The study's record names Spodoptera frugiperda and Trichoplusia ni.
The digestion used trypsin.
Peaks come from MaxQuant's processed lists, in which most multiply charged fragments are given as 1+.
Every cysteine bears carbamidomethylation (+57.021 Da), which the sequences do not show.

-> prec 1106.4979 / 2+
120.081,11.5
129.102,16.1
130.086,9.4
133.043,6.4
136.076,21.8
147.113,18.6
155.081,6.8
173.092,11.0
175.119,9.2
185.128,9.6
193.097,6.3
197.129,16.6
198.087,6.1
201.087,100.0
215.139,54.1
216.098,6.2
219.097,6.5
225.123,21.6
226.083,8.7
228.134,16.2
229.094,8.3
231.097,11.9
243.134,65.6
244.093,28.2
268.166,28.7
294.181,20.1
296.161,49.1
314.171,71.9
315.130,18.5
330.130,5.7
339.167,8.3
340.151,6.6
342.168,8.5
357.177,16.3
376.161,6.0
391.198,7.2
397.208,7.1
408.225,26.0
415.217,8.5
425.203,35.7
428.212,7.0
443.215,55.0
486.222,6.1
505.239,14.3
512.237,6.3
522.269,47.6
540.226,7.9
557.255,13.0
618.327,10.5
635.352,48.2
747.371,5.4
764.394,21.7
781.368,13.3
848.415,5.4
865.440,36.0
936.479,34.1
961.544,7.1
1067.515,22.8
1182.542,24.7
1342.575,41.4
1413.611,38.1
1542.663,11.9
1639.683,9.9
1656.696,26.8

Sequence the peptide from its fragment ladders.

For the precursor at m/z 1106.4979 in charge state 2+, the neutral mass is 2210.981 Da.

Start at 19.018 (water plus a proton) and follow the y series from the C-terminus:
y1 147.113: +128.095 = K
y2 294.181: +147.068 = F
y3 408.225: +114.044 = N
y4 522.269: +114.044 = N
y5 635.352: +113.083 = L/I
y6 764.394: +129.042 = E
y7 865.440: +101.046 = T
y8 936.479: +71.039 = A
y9 1067.515: +131.036 = M
y10 1182.542: +115.027 = D
y11 1342.575: +160.033 = C(+57.02)
y12 1413.611: +71.036 = A
y13 1542.663: +129.052 = E
y14 1656.696: +114.033 = N
What is left from the last y ion to MH+: 555.29 = an unresolved gap

b ladder, starting at 1.007 for a proton, read from the N-terminus:
b2 243.134: +242.127 = a gap, perhaps E + L/I, or K + N
b3 314.171: +71.037 = A
b4 443.215: +129.044 = E

b 443.215 plus y 1656.696 differs from the neutral mass plus two protons by 113.08 = L/I

Sequence with mass gaps: {242.127}AELNEACDMATELNNFK. Any L could be I.

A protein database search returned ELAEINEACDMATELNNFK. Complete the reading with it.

242.127 Da is EL, whose residues add up to 242.127.
Total: 2210.982 Da calculated, 2210.981 Da from the precursor.

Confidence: 0.99
Assigned peaks:
Imm-F 120.081
y1-H2O+ 129.102
y1-NH3+ 130.086
Imm-C(cam) 133.043
y1+ 147.113
int(AT-H2O) 155.081
int(AT) 173.092
int(LA) 185.128
int(AE) 201.087
a2+ 215.139
int(NE-CO) 216.098
b2-H2O+ 225.123
int(NE-H2O) 226.083
int(IN) 228.134
int(NN) 229.094
int(TE) 231.097
b2+ 243.134
int(NE) 244.093
y2+ 294.181
b3-H2O+ 296.161
b3+ 314.171
int(NEA) 315.130
int(EIN-H2O) 339.167
int(EIN) 357.177
int(NNF) 376.161
y3-NH3+ 391.198
y3+ 408.225
a4+ 415.217
b4-H2O+ 425.203
int(AEIN) 428.212
b4+ 443.215
int(EINE) 486.222
y4-NH3+ 505.239
y4+ 522.269
y5-NH3+ 618.327
y5+ 635.352
y6-NH3+ 747.371
y6+ 764.394
b7-H2O+ 781.368
y7-NH3+ 848.415
y7+ 865.440
y8+ 936.479
y9+ 1067.515
y10+ 1182.542
y11+ 1342.575
y12+ 1413.611
y13+ 1542.663
y14-NH3+ 1639.683
y14+ 1656.696